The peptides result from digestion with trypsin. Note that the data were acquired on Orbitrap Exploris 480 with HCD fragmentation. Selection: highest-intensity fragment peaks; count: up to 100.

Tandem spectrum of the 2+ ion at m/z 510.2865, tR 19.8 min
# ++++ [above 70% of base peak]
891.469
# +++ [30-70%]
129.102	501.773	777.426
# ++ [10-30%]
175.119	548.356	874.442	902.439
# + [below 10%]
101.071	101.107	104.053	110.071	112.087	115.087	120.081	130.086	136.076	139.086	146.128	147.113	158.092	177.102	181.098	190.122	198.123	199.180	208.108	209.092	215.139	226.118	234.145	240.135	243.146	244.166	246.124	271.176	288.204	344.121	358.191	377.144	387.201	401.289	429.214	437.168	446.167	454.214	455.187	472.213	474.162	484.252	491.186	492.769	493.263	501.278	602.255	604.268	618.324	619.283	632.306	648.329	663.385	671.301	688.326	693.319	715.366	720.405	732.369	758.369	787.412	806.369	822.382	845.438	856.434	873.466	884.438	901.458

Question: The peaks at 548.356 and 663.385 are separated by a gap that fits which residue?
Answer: The interval measures 115.029 and matches aspartate (D), residue mass 115.027.

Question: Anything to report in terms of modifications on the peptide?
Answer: None to report.

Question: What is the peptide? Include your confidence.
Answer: KNGGDFILR
Posterior probability: 99%
Not ruled out: nothing close

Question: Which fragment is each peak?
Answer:
mz,ion
175.119,y(1)
288.204,y(2)
401.289,y(3)
548.356,y(4)
663.385,y(5)
720.405,y(6)
777.426,y(7)
891.469,y(8)
243.146,b(2)
472.213,b(5)
619.283,b(6)
732.369,b(7)
158.092,y(1)-NH3
271.176,y(2)-NH3
873.466,y(8)-H2O
874.442,y(8)-NH3
226.118,b(2)-NH3
455.187,b(5)-NH3
602.255,b(6)-NH3
101.107,a(1)
501.278,p-H2O(2+)
501.773,p-NH3(2+)
344.121,int NGGD
377.144,int GGDF
112.087,imm(R-NH3)
120.081,imm(F)

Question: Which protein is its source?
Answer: Glutamate--tRNA ligase (gltX, F0RHB1, Cellulophaga lytica), residues 34 to 42.

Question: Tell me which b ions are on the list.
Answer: b2, b5, b6 and b7.

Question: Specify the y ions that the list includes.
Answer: y1, y2, y3, y4, y5, y6, y7 and y8.

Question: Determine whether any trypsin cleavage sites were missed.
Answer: Missed sites: 1, after K1.